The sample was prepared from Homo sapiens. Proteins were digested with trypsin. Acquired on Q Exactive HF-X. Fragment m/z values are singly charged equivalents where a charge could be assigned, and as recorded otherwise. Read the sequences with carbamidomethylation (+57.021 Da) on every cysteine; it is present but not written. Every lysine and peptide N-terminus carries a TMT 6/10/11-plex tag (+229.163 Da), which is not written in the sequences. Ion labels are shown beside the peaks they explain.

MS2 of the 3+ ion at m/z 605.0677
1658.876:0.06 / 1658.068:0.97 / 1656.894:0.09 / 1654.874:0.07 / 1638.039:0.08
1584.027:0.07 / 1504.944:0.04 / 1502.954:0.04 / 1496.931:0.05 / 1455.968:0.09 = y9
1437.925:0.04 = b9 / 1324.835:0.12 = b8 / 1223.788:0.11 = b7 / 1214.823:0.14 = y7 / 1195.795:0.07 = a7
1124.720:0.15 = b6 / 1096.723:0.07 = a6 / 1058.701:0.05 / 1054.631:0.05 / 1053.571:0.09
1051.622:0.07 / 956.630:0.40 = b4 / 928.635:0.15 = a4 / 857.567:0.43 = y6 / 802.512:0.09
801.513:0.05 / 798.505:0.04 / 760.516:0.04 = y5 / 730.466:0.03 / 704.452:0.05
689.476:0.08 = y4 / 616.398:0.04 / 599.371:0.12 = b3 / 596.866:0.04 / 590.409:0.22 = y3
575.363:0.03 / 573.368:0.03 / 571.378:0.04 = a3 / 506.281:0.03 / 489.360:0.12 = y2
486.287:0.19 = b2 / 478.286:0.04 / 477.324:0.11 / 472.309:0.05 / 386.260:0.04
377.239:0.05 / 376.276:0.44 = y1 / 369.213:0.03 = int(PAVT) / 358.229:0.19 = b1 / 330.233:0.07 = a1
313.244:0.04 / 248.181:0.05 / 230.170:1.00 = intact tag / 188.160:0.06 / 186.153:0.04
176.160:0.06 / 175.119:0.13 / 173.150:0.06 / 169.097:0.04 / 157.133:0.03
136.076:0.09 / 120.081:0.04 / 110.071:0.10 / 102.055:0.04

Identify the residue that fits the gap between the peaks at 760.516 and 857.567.
The step is 97.051; proline (P) has residue mass 97.053 and matches it.

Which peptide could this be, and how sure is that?
QQIKPAVTIK
Assignment confidence: 0.99

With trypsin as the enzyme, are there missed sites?
It has none.